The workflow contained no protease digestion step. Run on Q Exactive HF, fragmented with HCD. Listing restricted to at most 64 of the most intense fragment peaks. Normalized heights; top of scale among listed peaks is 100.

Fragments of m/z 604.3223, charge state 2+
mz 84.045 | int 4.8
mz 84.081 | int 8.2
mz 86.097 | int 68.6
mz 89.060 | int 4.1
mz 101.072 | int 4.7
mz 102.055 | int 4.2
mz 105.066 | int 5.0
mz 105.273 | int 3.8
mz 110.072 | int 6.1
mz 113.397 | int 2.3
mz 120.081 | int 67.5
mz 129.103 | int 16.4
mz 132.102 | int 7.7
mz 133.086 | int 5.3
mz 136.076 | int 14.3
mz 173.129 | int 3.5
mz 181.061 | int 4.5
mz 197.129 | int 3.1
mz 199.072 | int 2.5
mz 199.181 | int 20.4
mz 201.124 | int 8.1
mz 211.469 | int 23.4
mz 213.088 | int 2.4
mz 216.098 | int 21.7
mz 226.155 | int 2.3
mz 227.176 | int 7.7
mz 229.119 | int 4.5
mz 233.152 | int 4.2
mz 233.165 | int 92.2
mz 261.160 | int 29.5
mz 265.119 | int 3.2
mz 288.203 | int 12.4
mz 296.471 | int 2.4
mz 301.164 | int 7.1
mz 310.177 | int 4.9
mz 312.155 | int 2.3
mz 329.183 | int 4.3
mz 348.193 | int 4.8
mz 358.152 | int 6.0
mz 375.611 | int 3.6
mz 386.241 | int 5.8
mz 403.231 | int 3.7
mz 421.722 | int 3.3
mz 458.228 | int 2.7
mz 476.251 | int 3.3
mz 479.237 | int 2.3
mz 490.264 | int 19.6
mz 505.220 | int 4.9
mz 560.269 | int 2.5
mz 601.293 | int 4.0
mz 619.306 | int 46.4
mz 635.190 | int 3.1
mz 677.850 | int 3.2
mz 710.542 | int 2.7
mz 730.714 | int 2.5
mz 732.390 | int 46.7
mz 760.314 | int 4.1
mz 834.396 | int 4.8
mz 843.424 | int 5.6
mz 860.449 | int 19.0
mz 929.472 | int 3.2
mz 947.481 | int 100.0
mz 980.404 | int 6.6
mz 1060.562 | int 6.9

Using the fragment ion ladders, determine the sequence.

The precursor sits at m/z 604.3223 with charge 2+, so the neutral mass is 1206.630 Da.

y fragments, read from the C-terminus, starting with one water and one proton (19.018):
y1 132.102: +113.084 = L/I
y2 288.203: +156.101 = R
y3 403.231: +115.028 = D
y4 490.264: +87.033 = S
y5 619.306: +129.042 = E
y6 732.390: +113.084 = L/I
y7 860.449: +128.059 = Q
y8 947.481: +87.032 = S
y9 1060.562: +113.081 = L/I
Beyond the last y ion, up to the whole peptide (MH+): 147.08 = F

b ladder as read from the N-terminus, with a proton (1.007) as the base:
b2 261.160: +260.153 = a gap consistent with F + L/I
b3 348.193: +87.033 = S
b4 476.251: +128.058 = Q

So the match is FLSQIESDRL, and its mass works out to 1206.624 Da. Caveat: nothing in these steps tells L from I.

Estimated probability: 99%
Interpreted peaks:
y1+: 132.102
y2+: 288.203
y3+: 403.231
y4+: 490.264
y5+: 619.306
y6+: 732.390
y7+: 860.449
y8+: 947.481
y9+: 1060.562
b2+: 261.160
b3+: 348.193
b4+: 476.251
y5-H2O+: 601.293
y7-NH3+: 843.424
y7-H2O++: 421.722
y8-H2O+: 929.472
a2+: 233.165
internal-LS-CO: 173.129
internal-LS: 201.124
internal-SQ: 216.098
internal-LSQ: 329.183
internal-SQIE: 458.228
Imm-E-H2O: 84.045
Imm-L/I: 86.097
Imm-Q: 101.072
Imm-E: 102.055
Imm-F: 120.081